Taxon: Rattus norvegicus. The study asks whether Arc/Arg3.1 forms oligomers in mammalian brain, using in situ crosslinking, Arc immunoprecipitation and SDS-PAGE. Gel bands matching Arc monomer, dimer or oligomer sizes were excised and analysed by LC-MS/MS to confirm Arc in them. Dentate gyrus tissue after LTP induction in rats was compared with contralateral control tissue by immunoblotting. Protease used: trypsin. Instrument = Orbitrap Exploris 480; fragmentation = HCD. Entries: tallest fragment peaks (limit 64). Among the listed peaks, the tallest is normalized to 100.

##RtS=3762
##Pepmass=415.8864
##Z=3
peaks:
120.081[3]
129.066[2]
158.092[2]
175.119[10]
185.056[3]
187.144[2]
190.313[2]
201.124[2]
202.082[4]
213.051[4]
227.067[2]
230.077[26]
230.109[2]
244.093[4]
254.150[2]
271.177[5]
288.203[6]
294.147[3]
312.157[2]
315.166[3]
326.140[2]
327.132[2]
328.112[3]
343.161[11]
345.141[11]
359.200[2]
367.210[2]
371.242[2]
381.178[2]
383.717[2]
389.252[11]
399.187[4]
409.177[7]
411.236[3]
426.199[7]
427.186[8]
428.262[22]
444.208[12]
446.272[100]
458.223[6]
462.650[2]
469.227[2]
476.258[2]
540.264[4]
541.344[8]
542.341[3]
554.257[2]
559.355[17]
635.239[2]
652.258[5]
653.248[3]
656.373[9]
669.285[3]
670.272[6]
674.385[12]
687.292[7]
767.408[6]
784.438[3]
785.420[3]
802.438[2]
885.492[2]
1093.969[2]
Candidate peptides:
* DNLTQDLGTLR (prob. 0.99)
Theoretical neutral mass: 1244.6361 Da
Precursor error: +1.0 ppm
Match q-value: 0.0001
Protein's organism: Rattus norvegicus
Measured neutral mass: 1244.637 Da
Residues whose order the peaks leave open: D1-N2
Annotated peaks:
  446.272 y4
  230.077 b2
  428.262 y4-H2O
  559.355 y5
  444.208 b4
  674.385 y6
  343.161 b3
  389.252 y3
  345.141 int TQD
  175.119 y1
  656.373 y6-H2O
  427.186 b4-NH3
  541.344 y5-H2O
  426.199 b4-H2O
  687.292 b6
  288.203 y2
  670.272 b6-NH3
  458.223 int LTQD
  271.177 y2-NH3
  202.082 a2
  213.051 b2-NH3
  244.093 int QD
  785.420 y7-NH3
  315.166 a3
  669.285 b6-H2O
  784.438 y7-H2O
  158.092 y1-NH3
  802.438 y7
  371.242 y3-H2O
  554.257 b5-H2O
  327.132 int TQD-H2O